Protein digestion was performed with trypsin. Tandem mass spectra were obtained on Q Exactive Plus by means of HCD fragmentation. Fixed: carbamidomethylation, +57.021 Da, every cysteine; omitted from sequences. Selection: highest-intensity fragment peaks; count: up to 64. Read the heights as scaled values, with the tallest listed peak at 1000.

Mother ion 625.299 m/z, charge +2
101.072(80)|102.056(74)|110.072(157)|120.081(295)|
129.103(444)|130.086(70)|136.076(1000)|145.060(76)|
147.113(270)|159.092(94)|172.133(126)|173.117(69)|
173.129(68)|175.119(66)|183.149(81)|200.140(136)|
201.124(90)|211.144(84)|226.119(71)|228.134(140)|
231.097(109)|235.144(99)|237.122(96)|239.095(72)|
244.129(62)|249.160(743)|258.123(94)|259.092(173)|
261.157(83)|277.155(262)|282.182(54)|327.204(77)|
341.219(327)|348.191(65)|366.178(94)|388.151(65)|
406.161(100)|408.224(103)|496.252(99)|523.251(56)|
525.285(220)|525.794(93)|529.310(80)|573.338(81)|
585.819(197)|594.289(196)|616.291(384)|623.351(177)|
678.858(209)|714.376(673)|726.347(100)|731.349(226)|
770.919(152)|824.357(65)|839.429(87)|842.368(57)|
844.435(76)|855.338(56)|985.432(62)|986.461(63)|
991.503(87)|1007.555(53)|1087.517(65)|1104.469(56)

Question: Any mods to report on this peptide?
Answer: No modifications to list.

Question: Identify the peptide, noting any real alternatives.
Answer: EEFLHADFNK, probability 0.99

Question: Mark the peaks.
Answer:
- y_1-H2O, 129.103
- precursor-H2O++, 616.291
- immonium F, 120.081
- y_1, 147.113
- y_6, 731.349
- y_5, 594.289
- b_2, 259.092
- immonium H, 110.072
- a_2, 231.097
- y_3, 408.224
- b_3, 406.161
- y_8++, 496.252
- y_6++, 366.178
- y_8, 991.503
- y_2, 261.157
- y_7, 844.435
- a_1, 102.056
- y_1-NH3, 130.086
- b_3-H2O, 388.151
- b_7-H2O, 824.357
- y_2-NH3, 244.129
- b_7, 842.368
- y_4, 523.251

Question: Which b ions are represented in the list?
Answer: b2, b3 and b7.